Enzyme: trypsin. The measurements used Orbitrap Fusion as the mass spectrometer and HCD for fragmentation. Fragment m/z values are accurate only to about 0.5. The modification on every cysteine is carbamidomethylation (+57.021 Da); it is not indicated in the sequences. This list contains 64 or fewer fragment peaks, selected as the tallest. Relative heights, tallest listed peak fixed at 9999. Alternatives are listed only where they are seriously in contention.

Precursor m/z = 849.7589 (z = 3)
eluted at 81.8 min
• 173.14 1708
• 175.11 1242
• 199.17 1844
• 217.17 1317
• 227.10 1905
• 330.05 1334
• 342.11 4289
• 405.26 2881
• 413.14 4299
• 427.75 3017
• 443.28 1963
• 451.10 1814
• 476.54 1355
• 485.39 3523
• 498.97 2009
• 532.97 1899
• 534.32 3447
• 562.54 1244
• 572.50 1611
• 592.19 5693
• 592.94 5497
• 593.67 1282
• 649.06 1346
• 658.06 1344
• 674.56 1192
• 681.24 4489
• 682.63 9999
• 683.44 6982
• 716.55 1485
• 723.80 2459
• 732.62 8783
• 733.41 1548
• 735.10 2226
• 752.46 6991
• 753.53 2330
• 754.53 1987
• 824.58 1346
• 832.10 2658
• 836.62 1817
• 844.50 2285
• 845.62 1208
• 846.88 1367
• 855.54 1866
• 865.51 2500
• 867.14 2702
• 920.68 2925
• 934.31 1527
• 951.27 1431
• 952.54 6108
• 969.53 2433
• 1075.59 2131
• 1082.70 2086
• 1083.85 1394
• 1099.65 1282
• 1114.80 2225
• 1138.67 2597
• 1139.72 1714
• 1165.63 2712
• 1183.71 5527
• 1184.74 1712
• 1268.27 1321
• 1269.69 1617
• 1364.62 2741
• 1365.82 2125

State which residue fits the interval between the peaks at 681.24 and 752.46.
The spacing of 71.22 matches alanine (A), whose residue mass is 71.04.

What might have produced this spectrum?
RPGLSELTDLTPEDASLAFEETR - 0.99

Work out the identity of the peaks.
682.63 y12++, 752.46 y6, 952.54 y8, 592.19 b11++, 1183.71 b11, 681.24 y5, 485.39 b9++, 534.32 y4, 427.75 b8++, 405.26 y3, 1364.62 y12, 1138.67 y10, 865.51 y7, 969.53 b9, 1082.70 b10, 836.62 b8-H2O, 1139.72 y10 13C, 1184.74 b11 13C, 934.31 b18++, 1083.85 b10 13C, 175.11 y1

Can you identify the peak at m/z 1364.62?
Identity of m/z 1364.62: y12 - the last 12 residues (PEDASLAFEETR), charge 1+.

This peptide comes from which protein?
HIT family protein (BK022_27640, A0A1S1NLQ6), residues 43 to 65 (shared; other genes: 1).